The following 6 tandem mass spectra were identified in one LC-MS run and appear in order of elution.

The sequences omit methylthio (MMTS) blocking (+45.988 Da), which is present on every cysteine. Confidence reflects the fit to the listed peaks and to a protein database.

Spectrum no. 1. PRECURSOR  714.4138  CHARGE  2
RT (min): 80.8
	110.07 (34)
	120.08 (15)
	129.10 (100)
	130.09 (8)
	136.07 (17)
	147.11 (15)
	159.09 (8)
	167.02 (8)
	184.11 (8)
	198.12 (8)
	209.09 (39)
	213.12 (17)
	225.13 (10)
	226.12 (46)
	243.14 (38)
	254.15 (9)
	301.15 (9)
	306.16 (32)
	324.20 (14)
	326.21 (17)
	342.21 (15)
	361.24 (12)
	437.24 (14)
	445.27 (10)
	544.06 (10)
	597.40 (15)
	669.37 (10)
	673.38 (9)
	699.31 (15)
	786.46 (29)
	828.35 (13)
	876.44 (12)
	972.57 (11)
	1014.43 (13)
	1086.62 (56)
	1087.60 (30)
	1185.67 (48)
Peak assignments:
y1-H2O	129.10
y1-NH3	130.09
y1	147.11
b2-H2O	225.13
b2-NH3	226.12
b2	243.14
int(VNS)	301.15
b3-H2O	324.20
b3	342.21
y4	445.27
y6	673.38
y7	786.46
y9	972.57
y10	1086.62
y11	1185.67
First choice: NKVNSVLVENALK (99%)
Formula: C62H110N18O20
Theoretical neutral mass: 1426.8144 Da
Precursor mass error: -0.9 ppm
Matched intensity: 54%
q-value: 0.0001
Precursor neutral mass: 1426.813 Da
Stretches of unproven order: N1-K2, S5-V6, V8-E9, N10-L12

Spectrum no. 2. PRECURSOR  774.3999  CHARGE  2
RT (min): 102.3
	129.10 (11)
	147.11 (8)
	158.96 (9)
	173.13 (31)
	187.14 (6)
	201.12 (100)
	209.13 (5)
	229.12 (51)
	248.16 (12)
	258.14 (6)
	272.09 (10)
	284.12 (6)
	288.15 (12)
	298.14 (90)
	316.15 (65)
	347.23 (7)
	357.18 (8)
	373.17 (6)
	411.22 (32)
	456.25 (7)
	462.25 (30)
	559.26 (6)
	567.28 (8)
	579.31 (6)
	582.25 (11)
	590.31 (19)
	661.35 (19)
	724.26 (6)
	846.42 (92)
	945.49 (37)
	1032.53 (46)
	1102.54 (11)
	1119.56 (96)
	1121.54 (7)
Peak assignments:
y1-H2O	129.10
y1	147.11
a2	201.12
b2	229.12
y2	248.16
int(SVA)	258.14
a3	288.15
b3-H2O	298.14
b3	316.15
y3	347.23
b4-H2O	411.22
y4	462.25
y5	590.31
y6	661.35
y8	846.42
y9	945.49
y10	1032.53
y11-NH3	1102.54
y11	1119.56
First choice: DLSLSSVANAQDVTK (99%)
Formula: C64H110N18O26
Theoretical neutral mass: 1546.7839 Da
Precursor mass error: +0.9 ppm
Matched intensity: 85%
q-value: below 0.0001
Precursor neutral mass: 1546.785 Da
Stretches of unproven order: D1-L2, A8-N9

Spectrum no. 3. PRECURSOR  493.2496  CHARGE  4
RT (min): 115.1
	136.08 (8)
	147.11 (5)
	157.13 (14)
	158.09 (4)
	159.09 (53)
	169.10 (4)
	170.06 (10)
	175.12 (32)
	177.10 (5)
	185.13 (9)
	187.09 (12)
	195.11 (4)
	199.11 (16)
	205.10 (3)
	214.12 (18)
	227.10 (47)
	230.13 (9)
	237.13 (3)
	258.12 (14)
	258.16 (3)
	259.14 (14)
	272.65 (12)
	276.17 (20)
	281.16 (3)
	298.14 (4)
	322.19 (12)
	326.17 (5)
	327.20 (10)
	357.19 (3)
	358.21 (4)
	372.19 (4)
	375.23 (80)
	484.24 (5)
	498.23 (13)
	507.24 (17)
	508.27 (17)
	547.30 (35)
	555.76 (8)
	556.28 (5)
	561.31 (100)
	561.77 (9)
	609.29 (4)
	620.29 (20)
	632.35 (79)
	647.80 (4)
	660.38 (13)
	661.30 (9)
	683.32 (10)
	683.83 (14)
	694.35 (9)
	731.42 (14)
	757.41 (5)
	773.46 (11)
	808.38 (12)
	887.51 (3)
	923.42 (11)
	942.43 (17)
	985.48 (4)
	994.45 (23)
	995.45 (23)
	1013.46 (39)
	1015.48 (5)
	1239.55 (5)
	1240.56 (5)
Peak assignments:
y1-NH3	158.09
imm. W	159.09
int(AP)	169.10
y1	175.12
int(GF-CO)	177.10
b3^2	187.09
int(PE-CO)	199.11
int(GF)	205.10
int(PE)	227.10
int(AW-CO)	230.13
int(HV)	237.13
int(AW)	258.12
y2-H2O	258.16
y2-NH3	259.14
y4-NH3^2	272.65
y2	276.17
y4^2	281.16
int(APE)	298.14
int(PEV)	326.17
int(VAW)	357.19
y3-NH3	358.21
y3	375.23
b9-H2O^2	498.23
b9^2	507.24
b10^2	555.76
y4	561.31
b5	609.29
b11^2	620.29
y5	632.35
b12-NH3^2	661.30
y6	731.42
b8	942.43
b9-H2O	995.45
b9	1013.46
b11	1239.55
b11 iso1	1240.56
First choice: EKDHVEGFAPEVAWVTR (99%)
Formula: C89H132N24O27
Theoretical neutral mass: 1968.9694 Da
Precursor mass error: -0.0 ppm
Matched intensity: 71%
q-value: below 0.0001
Precursor neutral mass: 1968.969 Da
Stretches of unproven order: E1-D3, H4-V5, E6-F8

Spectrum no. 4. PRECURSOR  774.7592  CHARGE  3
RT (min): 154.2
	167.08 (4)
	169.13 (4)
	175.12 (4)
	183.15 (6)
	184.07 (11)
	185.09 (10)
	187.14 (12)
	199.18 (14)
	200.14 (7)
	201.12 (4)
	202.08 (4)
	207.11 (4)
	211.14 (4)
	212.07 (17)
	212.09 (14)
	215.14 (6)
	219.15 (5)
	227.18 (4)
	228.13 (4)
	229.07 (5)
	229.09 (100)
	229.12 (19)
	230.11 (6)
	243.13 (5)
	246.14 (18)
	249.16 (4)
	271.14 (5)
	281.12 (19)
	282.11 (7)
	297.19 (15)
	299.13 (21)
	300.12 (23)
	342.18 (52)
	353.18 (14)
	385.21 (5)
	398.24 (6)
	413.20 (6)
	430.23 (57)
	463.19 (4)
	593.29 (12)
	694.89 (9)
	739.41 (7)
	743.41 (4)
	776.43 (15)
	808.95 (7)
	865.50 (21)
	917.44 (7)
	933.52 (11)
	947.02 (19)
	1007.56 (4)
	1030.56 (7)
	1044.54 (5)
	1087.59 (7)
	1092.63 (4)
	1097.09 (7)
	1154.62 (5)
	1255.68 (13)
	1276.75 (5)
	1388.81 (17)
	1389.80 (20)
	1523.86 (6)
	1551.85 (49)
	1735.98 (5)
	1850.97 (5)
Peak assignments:
int(PS-H2O)	167.08
int(LP-CO)	183.15
int(SN-H2O)	184.07
int(PS)	185.09
int(AK)	200.14
int(SN)	202.08
int(LP)	211.14
b2-NH3	212.07
y2-H2O	228.13
b2	229.09
y2-NH3	229.12
y2	246.14
int(PSN-H2O)	281.12
int(PAK)	297.19
int(PSN)	299.13
b3	342.18
int(PAKT)	398.24
y4-NH3	413.20
y4	430.23
y5	593.29
b7	739.41
b15^2	808.95
b16^2	865.50
y17-H2O^2	933.52
b17^2	947.02
b19-NH3^2	1030.56
First choice: NNLPAKTFGASVRIFLYPSNI (90%)
Formula: C108H168N28O29
Theoretical neutral mass: 2321.2532 Da
Precursor mass error: +1.1 ppm
Matched intensity: 58%
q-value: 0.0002
Precursor neutral mass: 2321.256 Da
Stretches of unproven order: P4-T7, F8-F15, P18-S19, N20-I21

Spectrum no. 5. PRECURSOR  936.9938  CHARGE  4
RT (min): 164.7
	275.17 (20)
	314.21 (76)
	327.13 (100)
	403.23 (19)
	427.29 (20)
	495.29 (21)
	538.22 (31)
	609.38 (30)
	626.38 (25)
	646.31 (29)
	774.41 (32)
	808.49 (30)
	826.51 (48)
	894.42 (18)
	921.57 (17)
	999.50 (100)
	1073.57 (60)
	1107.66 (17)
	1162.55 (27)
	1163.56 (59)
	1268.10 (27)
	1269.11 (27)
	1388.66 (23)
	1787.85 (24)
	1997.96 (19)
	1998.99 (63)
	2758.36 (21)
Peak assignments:
y3	275.17
b3	314.21
int(PND)	327.13
y4	403.23
b4	427.29
int(PNPND)	538.22
y6	646.31
y7	774.41
b8-H2O	808.49
b8	826.51
y16^2	894.42
b9-H2O	921.57
y18^2	999.50
y9	1073.57
y21^2	1162.55
y23^2	1268.10
y12	1388.66
y16	1787.85
y18	1997.96
First choice: TVLLSIQALLASPNPNDPLANDVAEDWIKNEQGAK (90%)
Formula: C165H266N44O55
Theoretical neutral mass: 3743.9370 Da
Precursor mass error: +2.4 ppm
Matched intensity: 73%
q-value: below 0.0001
Precursor neutral mass: 3743.946 Da
Stretches of unproven order: T1-L3, S5-A8, L9-S12, P13-N14, P15-D17, P18-L19, A20-V23, A24-D26, W27-I28, N30-E31, G33-K35

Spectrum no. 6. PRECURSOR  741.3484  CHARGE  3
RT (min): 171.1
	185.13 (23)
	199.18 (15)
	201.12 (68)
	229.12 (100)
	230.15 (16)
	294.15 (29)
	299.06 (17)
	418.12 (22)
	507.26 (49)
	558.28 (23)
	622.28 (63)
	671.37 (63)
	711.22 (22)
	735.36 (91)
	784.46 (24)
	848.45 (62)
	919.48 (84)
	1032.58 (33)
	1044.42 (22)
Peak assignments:
int(LA)	185.13
a2	201.12
b2	229.12
y2-CH4SO	230.15
y2	294.15
int(PCGN)	418.12
y4	507.26
y5-CH4SO	558.28
y5	622.28
y6-CH4SO	671.37
y6	735.36
y7-CH4SO	784.46
y7	848.45
y8	919.48
y9	1032.58
First choice: VEFSPCGNYFLAILDNVM(+15.99)K (90%)
Formula: C100H152N22O29S3
Theoretical neutral mass: 2221.0258 Da
Precursor mass error: -1.1 ppm
Matched intensity: 91%
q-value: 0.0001
Precursor neutral mass: 2221.023 Da
Stretches of unproven order: V1-E2, F3-F10, N16-V17, M18-K19

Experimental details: Source species: Saccharomyces cerevisiae. Sample details: material: whole cell lysate, affinity pulldown eluate; medium: YPD; time: mid-exponential phase. Digest: trypsin. Run on Q Exactive.